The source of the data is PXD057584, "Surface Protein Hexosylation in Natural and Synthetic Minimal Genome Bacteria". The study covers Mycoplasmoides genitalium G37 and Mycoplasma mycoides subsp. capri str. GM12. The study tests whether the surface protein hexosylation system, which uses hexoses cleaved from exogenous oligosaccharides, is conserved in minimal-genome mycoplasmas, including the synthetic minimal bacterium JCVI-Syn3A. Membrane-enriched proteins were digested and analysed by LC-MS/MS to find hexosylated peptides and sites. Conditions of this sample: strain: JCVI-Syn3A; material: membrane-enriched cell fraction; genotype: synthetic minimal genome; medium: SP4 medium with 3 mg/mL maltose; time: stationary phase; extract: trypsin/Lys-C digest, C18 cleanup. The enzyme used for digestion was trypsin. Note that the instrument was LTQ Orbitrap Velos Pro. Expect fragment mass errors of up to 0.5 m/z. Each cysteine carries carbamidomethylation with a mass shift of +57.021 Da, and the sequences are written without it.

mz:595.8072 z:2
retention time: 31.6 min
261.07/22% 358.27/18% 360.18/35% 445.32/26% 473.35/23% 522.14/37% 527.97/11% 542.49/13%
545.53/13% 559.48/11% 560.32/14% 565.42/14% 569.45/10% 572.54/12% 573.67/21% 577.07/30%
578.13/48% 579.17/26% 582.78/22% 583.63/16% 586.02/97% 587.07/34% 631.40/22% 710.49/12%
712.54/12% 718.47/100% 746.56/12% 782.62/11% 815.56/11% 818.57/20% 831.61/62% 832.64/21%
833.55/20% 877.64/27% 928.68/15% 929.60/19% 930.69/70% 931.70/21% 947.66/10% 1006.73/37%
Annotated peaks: 358.27 = y3, 445.32 = y4, 631.40 = y6, 718.47 = y7, 831.61 = y8, 930.69 = y9, 261.07 = b2, 360.18 = b3, 473.35 = b4, 560.32 = b5, 746.56 = b7, 947.66 = b9, 815.56 = b8-H2O, 929.60 = b9-H2O, 832.64 = y8 iso1, 931.70 = y9 iso1
Proposed sequence: MEVISSVSNPK
Estimated probability: 99%
Mods: none
Calculated mass: 1189.6013 Da
Share of listed intensity explained: 46%
Bond coverage: 7 of 10
Protein: RNA 2'-O ribose methyltransferase substrate binding family protein (TS59_0556, A0AAE2EHF7)
Location: 1-11
Observed mass: 1189.600 Da
Order taken from the database: M1-E2, S6-V7, P10-K11